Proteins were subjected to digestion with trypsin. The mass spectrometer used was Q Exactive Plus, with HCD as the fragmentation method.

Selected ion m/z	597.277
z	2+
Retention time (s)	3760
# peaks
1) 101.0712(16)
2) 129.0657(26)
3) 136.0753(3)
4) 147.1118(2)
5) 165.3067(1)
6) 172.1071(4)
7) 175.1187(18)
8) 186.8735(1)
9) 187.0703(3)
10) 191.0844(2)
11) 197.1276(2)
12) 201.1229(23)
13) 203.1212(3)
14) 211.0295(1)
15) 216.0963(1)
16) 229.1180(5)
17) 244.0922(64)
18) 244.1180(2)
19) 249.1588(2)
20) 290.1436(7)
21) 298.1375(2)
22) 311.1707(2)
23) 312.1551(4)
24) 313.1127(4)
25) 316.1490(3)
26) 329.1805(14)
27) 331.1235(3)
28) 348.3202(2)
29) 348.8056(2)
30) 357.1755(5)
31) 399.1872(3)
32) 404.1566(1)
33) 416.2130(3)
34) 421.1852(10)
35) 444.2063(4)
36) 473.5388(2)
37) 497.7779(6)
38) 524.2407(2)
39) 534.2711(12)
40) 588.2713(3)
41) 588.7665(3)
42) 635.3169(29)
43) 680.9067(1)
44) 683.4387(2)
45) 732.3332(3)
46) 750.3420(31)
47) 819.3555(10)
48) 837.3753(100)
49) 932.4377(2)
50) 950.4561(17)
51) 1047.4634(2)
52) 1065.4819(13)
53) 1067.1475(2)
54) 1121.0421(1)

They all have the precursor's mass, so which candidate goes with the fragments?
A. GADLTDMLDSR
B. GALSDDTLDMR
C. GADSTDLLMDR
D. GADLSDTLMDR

Candidate D: GADLSDTLMDR.

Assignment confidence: 0.99
Fragment matches: {"101.0712": "a_2", "129.0657": "b_2", "175.1187": "y_1", "187.0703": "int(AD)", "201.1229": "int(LS)", "216.0963": "a_3", "229.1180": "int(DL)", "244.0922": "b_3", "290.1436": "y_2", "298.1375": "int(DLS-H2O)", "316.1490": "int(DLS)", "329.1805": "a_4", "357.1755": "b_4", "404.1566": "y_3-NH3", "416.2130": "a_5", "421.1852": "y_3", "444.2063": "b_5", "524.2407": "y_9-H2O++", "534.2711": "y_4", "588.2713": "prec-H2O++", "588.7665": "prec-NH3++", "635.3169": "y_5", "732.3332": "y_6-H2O", "750.3420": "y_6", "837.3753": "y_7", "950.4561": "y_8", "1065.4819": "y_9"}